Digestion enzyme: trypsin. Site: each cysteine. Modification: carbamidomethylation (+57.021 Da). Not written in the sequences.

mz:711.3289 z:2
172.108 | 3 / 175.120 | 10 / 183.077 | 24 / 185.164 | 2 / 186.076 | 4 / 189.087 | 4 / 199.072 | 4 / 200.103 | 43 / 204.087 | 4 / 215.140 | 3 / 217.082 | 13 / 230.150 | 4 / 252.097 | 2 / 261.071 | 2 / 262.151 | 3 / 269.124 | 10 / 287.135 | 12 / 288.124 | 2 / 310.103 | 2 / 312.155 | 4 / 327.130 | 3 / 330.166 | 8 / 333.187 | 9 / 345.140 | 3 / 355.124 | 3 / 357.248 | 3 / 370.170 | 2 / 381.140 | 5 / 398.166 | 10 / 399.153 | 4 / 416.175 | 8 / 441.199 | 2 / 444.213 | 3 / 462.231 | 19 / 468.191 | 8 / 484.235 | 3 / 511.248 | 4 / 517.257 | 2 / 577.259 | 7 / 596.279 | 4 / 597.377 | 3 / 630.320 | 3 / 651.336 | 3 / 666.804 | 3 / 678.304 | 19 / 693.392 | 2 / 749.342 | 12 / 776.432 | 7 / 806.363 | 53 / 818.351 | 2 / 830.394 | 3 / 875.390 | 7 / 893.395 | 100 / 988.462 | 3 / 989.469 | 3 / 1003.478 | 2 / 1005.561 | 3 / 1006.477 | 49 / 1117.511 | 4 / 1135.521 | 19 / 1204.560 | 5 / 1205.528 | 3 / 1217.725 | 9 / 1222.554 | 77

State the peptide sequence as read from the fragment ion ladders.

In neutral form, the 2+ precursor at m/z 711.3289 has a mass of 1420.643 Da.

For the y series, read from the C-terminus and start from water plus a proton (19.018):
y1 175.120: +156.102 = R
y2 262.151: +87.031 = S
y3 333.187: +71.036 = A
y4 462.231: +129.044 = E
y5 577.259: +115.028 = D
y6 678.304: +101.045 = T
y7 749.342: +71.038 = A
y8 806.363: +57.021 = G
y9 893.395: +87.032 = S
y10 1006.477: +113.082 = L/I
y11 1135.521: +129.044 = E
y12 1222.554: +87.033 = S
From the last y ion up to MH+: 199.10 = a gap consistent with A + Q

b ions in order from the N-terminus, measured from a proton (1.007):
b2 200.103: +199.096 = a gap consistent with A + Q
b3 287.135: +87.032 = S
b4 416.175: +129.040 = E

These singly charged ions give only part of the sequence: <199.096>SELSGATDEASR. L = Leu or Ile.

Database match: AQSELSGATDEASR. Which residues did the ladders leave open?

AQ accounts for the 199.096 gap (calc. 199.096).
Whole peptide: calculated 1420.643 Da, measured 1420.643.

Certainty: 0.99
Fragment assignments:
  172.108 a2
  175.120 y1
  183.077 b2-NH3
  189.087 SE-CO internal
  199.072 SE-H2O internal
  200.103 b2
  217.082 SE internal
  262.151 y2
  269.124 b3-H2O
  287.135 b3
  312.155 SEL-H2O internal
  327.130 QSE-H2O internal
  330.166 SEL internal
  333.187 y3
  345.140 QSE internal
  398.166 b4-H2O
  399.153 b4-NH3
  416.175 b4
  462.231 y4
  511.248 b5-H2O
  577.259 y5
  666.804 y13-H2O++
  678.304 y6
  749.342 y7
  806.363 y8
  875.390 y9-H2O
  893.395 y9
  988.462 y10-H2O
  989.469 y10-H2O isotope
  1006.477 y10
  1117.511 y11-H2O
  1135.521 y11
  1205.528 y12-NH3
  1222.554 y12